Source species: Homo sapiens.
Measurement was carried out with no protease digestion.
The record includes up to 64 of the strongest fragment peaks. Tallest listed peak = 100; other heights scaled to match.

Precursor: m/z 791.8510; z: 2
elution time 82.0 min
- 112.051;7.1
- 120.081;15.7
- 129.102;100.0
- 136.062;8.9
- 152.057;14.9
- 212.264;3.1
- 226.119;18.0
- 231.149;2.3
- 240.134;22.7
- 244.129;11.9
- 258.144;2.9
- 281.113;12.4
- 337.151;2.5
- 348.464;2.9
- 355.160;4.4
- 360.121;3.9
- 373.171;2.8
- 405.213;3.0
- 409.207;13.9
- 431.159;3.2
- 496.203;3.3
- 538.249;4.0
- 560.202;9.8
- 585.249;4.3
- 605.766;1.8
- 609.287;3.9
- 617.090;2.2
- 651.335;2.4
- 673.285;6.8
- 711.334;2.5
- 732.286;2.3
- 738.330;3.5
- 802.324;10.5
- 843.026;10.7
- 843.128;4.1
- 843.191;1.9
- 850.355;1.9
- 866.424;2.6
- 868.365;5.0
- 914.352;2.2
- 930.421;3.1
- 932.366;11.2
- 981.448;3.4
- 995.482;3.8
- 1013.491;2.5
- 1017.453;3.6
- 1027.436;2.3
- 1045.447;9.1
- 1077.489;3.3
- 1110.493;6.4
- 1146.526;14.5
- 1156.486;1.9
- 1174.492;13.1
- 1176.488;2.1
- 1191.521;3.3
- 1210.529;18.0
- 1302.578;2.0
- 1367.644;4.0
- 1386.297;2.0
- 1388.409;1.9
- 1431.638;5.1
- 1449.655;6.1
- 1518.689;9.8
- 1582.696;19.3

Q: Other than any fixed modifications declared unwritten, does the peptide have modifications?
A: Yes, acetylation on the N-terminus and oxidation on M6.

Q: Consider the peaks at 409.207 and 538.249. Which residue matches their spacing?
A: Observed difference: 129.042. Matching residue: glutamate (E). Residue mass: 129.043.

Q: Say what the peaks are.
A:
120.081 → F immonium
281.113 → y2
355.160 → b3-H2O
360.121 → PDM[Oxidation] internal
373.171 → b3
405.213 → EKF internal
409.207 → y3
431.159 → PDM[Oxidation]A internal
538.249 → y4
560.202 → PDM[Oxidation]AE internal
585.249 → b5
605.766 → y10++
651.335 → y5
673.285 → PDM[Oxidation]AEI internal
732.286 → b6
868.365 → b8-CH4SO
914.352 → b8-H2O
932.366 → b8
981.448 → b9-CH4SO
1017.453 → a9
1027.436 → b9-H2O
1045.447 → b9
1110.493 → b10-CH4SO
1146.526 → y10-CH4SO
1156.486 → b10-H2O
1174.492 → b10
1210.529 → y10
1302.578 → b11
1431.638 → b12-H2O
1449.655 → b12
1582.696 → precursor

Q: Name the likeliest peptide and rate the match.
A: [Acetyl]-SDKPDM[Oxidation]AEIEKFD
Conf.: 0.95

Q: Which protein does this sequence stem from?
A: Thymosin beta-4 (TMSB4X, P62328), residues 2 to 14.

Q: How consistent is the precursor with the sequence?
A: Calc. m/z 791.8507, error +0.4 ppm.

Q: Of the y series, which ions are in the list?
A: y2, y3, y4, y5 and y10.

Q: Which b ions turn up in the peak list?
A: b3, b5, b6, b8, b9, b10, b11 and b12.